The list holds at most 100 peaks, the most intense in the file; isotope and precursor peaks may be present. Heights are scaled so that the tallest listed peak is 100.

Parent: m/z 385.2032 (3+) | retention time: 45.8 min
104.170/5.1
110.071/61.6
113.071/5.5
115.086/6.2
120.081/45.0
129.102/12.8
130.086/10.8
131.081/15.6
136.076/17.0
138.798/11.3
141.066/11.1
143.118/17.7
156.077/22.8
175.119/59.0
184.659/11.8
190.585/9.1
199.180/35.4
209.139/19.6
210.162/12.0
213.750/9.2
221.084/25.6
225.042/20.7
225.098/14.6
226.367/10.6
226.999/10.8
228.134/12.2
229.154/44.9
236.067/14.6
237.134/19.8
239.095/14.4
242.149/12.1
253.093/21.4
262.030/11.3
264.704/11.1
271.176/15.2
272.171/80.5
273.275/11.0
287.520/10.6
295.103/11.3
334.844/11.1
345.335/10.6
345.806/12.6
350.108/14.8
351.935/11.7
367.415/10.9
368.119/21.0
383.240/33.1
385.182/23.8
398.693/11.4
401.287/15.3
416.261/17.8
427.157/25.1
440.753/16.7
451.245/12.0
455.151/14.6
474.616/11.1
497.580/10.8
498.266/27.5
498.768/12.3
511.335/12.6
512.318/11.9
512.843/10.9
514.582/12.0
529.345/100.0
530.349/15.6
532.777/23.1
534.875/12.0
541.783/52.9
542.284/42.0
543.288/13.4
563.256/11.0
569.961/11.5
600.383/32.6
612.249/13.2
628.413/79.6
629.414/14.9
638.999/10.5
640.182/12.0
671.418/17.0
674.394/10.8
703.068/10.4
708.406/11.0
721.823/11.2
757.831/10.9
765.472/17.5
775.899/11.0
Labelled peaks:
ion	m/z
y4	529.35
y5	628.41
imm H	110.07
y1	175.12
y9(2+)	541.78
y9(2+) M+1	542.28
y6(2+)	383.24
y8(2+)	498.27
y9-H2O(2+)	532.78
DDH internal	368.12
y6	765.47
y7(2+)	440.75
y4 M+1	530.35
a2	131.08
y3	401.29
y2-NH3	271.18
y5 M+1	629.41
SDDH internal	455.15
y4-H2O	511.34
y8(2+) M+1	498.77
y4-NH3	512.32
b2-H2O	141.07
Peptide: ASDDHVQLLR (prob. 0.99)
Mods: none; Chemical formula: C48H80N16O17; Monoisotopic mass: 1152.5887 Da; Explained intensity: 40%; Bond coverage: 8 of 9; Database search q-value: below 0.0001; From protein: Uncharacterized protein (CHLRE_07g313500v5, A0A2K3DIH9); Species: Chlamydomonas reinhardtii; Stretches of unproven order: none

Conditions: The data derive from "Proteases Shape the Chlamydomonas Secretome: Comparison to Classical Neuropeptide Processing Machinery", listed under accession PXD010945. Sampled organism(s): Chlamydomonas reinhardtii. Recorded for this sample: material: soluble secretome of mating gametes; extract: SDS-PAGE gel slice, tryptic digest. The digesting enzyme was trypsin. The experiment used Orbitrap Fusion as its mass spectrometer.